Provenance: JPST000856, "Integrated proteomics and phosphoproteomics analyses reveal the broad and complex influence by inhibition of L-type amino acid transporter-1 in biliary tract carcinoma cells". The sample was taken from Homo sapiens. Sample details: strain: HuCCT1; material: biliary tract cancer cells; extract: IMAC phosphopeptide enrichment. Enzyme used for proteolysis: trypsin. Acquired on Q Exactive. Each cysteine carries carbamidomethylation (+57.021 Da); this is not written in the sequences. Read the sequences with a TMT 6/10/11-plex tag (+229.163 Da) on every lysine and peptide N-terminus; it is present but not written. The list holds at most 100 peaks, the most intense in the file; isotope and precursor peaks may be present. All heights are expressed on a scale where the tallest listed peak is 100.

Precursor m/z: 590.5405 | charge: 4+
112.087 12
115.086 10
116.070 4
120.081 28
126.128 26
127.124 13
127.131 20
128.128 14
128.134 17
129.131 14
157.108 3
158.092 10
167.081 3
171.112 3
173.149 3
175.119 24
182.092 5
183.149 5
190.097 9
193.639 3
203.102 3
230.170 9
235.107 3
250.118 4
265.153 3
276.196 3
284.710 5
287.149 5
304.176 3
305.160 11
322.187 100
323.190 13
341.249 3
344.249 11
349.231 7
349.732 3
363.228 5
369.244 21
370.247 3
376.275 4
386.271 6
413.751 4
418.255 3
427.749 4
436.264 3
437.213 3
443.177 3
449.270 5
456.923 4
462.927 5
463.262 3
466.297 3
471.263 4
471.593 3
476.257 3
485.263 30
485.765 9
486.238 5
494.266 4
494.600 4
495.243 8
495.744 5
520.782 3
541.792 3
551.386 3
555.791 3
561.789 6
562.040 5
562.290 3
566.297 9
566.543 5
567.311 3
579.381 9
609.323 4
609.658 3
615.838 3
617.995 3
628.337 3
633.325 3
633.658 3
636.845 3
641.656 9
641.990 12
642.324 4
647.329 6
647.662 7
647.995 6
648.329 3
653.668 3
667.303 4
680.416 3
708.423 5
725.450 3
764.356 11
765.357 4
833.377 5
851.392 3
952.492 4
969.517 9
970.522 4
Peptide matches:
#1 RPLEEDFRRS[Phospho]PTEDFR | very high, 99%
Mods: phosphorylation on S10
Formula: C96[13C]4H157N29[15N]O34P
Calculated monoisotopic mass: 2358.1321 Da
Mass error: +0.4 ppm
Explained intensity: 62%
Backbone bonds with an ion: 10 of 15
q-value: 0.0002
Observed mass: 2358.133 Da
Stretches of unproven order: P2-E4, F7-R8, R9-S10, T12-E13
Annotated peaks: 112.087 (immonium R-NH3), 120.081 (immonium F), 126.128 (reporter ion), 127.124 (reporter ion), 127.131 (reporter ion), 128.128 (reporter ion), 128.134 (reporter ion), 129.131 (reporter ion), 157.108 (y1-H2O), 158.092 (y1-NH3), 175.119 (y1), 193.639 (b1 2+), 230.170 (whole tag), 304.176 (y2-H2O), 305.160 (y2-NH3), 322.187 (y2), 323.190 (y2 isotope), 363.228 (b4 2+), 386.271 (b1), 427.749 (b5 2+), 437.213 (y3), 443.177 (PTED internal), 466.297 (b2-NH3), 476.257 (b6-H2O 2+), 485.263 (b6 2+), 485.765 (b6 2+ isotope), 495.243 (y8-H3PO4 2+), 495.744 (y8-H3PO4 2+ isotope), 579.381 (b3-NH3), 628.337 (b8-NH3 2+), 636.845 (b8 2+), 667.303 (y5), 708.423 (b4-NH3), 725.450 (b4), 764.356 (y6), 765.357 (y6 isotope), 833.377 (y7-H3PO4), 952.492 (b6-NH3), 969.517 (b6), 970.522 (b6 isotope)